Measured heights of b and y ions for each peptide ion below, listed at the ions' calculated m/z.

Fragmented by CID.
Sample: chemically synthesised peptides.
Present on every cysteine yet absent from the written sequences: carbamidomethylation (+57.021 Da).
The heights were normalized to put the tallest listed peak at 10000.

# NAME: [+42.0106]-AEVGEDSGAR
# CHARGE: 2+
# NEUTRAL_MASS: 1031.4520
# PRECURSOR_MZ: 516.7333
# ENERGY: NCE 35
175.119 ... 700 y(1)
243.098 ... 2100 b(2)
246.156 ... 700 y(2)
303.178 ... 1700 y(3)
317.643 ... 100 y(6)++
342.166 ... 5098 b(3)
390.210 ... 1600 y(4)
395.688 ... 1600 y(8)++
399.187 ... 1801 b(4)
460.209 ... 3799 y(9)++
505.237 ... 3301 y(5)
528.230 ... 900 b(5)
634.279 ... 2400 y(6)
643.257 ... 800 b(6)
691.301 ... 10000 y(7)
730.289 ... 1700 b(7)
787.310 ... 400 b(8)
790.369 ... 2600 y(8)
858.348 ... 1000 b(9)

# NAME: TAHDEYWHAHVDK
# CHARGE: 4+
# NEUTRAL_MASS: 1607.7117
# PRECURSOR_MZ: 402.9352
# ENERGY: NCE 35
147.113 ... 600 y(1)
155.579 ... 100 b(3)++
173.092 ... 900 b(2)
181.108 ... 400 y(3)++
213.093 ... 300 b(4)++
236.126 ... 300 y(6)+++
249.637 ... 300 y(4)++
262.140 ... 400 y(2)
277.614 ... 200 b(5)++
285.156 ... 700 y(5)++
298.152 ... 600 y(7)+++
310.151 ... 400 b(3)
347.479 ... 200 b(8)+++
352.507 ... 1200 y(8)+++
353.685 ... 3201 y(6)++
359.146 ... 400 b(6)++
361.208 ... 1100 y(3)
371.158 ... 300 b(9)+++
416.844 ... 600 b(10)+++
425.178 ... 600 b(4)
433.863 ... 600 y(10)+++
446.725 ... 2400 y(7)++
449.867 ... 100 b(11)+++
452.185 ... 600 b(7)++
479.550 ... 10000 y(11)+++
488.209 ... 2200 b(12)+++
498.267 ... 700 y(4)
503.229 ... 7998 y(12)+++
520.715 ... 400 b(8)++
528.257 ... 900 y(8)++
554.221 ... 800 b(5)
556.233 ... 300 b(9)++
569.304 ... 600 y(5)
592.778 ... 600 y(9)++
624.763 ... 600 b(10)++
650.291 ... 500 y(10)++
706.363 ... 200 y(6)
717.284 ... 400 b(6)

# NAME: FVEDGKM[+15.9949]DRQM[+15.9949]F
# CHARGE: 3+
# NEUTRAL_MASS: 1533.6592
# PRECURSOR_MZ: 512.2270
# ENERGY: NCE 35
247.144 ... 1400 b(2)
376.187 ... 100 b(3)
430.175 ... 100 y(6)++
491.214 ... 1700 b(4)
522.734 ... 600 y(8)++
548.235 ... 100 b(5)
580.247 ... 900 y(9)++
644.768 ... 10000 y(10)++
676.330 ... 100 b(6)
685.297 ... 1100 b(11)++
694.303 ... 1600 y(11)++

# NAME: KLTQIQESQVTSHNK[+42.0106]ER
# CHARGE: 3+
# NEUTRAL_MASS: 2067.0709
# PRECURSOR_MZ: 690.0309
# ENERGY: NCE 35
242.186 ... 600 b(2)
294.659 ... 200 y(4)++
304.162 ... 300 y(2)
343.234 ... 500 b(3)
356.721 ... 300 b(6)++
363.188 ... 600 y(5)++
406.704 ... 700 y(6)++
421.243 ... 200 b(7)++
457.228 ... 1000 y(7)++
464.759 ... 200 b(8)++
471.293 ... 400 b(4)
474.267 ... 1100 y(3)
528.788 ... 400 b(9)++
570.791 ... 700 y(9)++
578.322 ... 600 b(10)++
584.377 ... 700 b(5)
588.310 ... 2100 y(4)
614.307 ... 1700 y(10)++
628.846 ... 700 b(11)++
672.362 ... 8101 b(12)++
678.829 ... 1400 y(11)++
712.435 ... 400 b(6)
725.369 ... 2500 y(5)
740.891 ... 200 b(13)++
742.858 ... 1200 y(12)++
797.913 ... 500 b(14)++
799.400 ... 1500 y(13)++
812.401 ... 2000 y(6)
841.478 ... 700 b(7)
863.429 ... 1500 y(14)++
882.966 ... 400 b(15)++
913.449 ... 10000 y(7)
913.953 ... 3701 y(15)++
928.510 ... 500 b(8)
947.487 ... 800 b(16)++
970.495 ... 5601 y(16)++
1012.517 ... 1000 y(8)
1056.568 ... 900 b(9)
1140.576 ... 400 y(9)
1155.637 ... 600 b(10)
1227.608 ... 400 y(10)
1256.684 ... 200 b(11)
1343.717 ... 100 b(12)

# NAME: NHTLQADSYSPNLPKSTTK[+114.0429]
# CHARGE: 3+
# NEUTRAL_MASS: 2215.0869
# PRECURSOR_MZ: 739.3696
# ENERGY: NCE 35
252.109 ... 600 b(2)
261.156 ... 1200 y(1)
353.157 ... 300 b(3)
362.203 ... 900 y(2)
388.219 ... 600 y(6)++
390.685 ... 200 b(7)++
434.201 ... 300 b(8)++
444.761 ... 300 y(7)++
463.251 ... 300 y(3)
466.241 ... 400 b(4)
501.783 ... 200 y(8)++
515.733 ... 700 b(9)++
550.283 ... 7202 y(4)
559.249 ... 1500 b(10)++
594.299 ... 3601 b(5)
607.775 ... 400 b(11)++
665.337 ... 1000 b(6)
675.357 ... 600 y(11)++
678.378 ... 500 y(5)
718.873 ... 800 y(12)++
721.339 ... 5200 b(13)++
769.865 ... 100 b(14)++
775.431 ... 10000 y(6)
776.386 ... 4199 y(13)++
780.363 ... 1000 b(7)
811.905 ... 600 y(14)++
833.913 ... 300 b(15)++
867.396 ... 1500 b(8)
875.934 ... 500 y(15)++
877.429 ... 500 b(16)++
888.515 ... 1000 y(7)
927.953 ... 800 b(17)++
932.476 ... 1000 y(16)++
978.477 ... 2200 b(18)++
983.000 ... 2300 y(17)++
1002.558 ... 800 y(8)
1030.459 ... 1400 b(9)
1051.529 ... 200 y(18)++
1099.611 ... 5298 y(9)
1117.491 ... 3301 b(10)
1186.643 ... 500 y(10)
1328.587 ... 200 b(12)
1441.671 ... 500 b(13)